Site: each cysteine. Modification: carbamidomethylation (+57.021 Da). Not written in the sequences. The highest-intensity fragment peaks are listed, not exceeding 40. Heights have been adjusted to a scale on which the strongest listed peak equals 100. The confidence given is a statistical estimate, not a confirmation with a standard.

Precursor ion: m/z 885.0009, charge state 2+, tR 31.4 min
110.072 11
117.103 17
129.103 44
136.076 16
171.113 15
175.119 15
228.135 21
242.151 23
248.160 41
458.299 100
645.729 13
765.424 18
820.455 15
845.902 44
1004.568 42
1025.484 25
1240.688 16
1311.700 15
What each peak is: y2 +TK at 248.160, y4 +PL at 458.299, y8 at 820.455, y10 +AL at 1004.568, b2 +VA at 171.113, b3 +A at 242.151, b8 at 765.424, b13 at 1240.688, b14 +A at 1311.700, y1-H2O at 129.103, imm(H) at 110.072, imm(Y) at 136.076
Possible peptides:
* VAAVSTHVALGAYAPLTK (confidence 90%)
Molecular formula: C81H133N21O23 | Error: -0.6 ppm | Intensity explained: 73% | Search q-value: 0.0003 | Protein match: Indian hedgehog protein (IHH, Q14623) | Protein positions: 317-334 | Observed mass: 1767.987 Da | Order not fixed by the main ion series: V1-A2, V4-V8, A9-L10, G11-Y13, P15-L16, T17-K18

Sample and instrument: The sample derives from Homo sapiens. Sample conditions: material: HDL from plasma; clinical group: hemodialysis, non-diabetic. Cleavage enzyme: trypsin. Spectra were acquired on Q Exactive.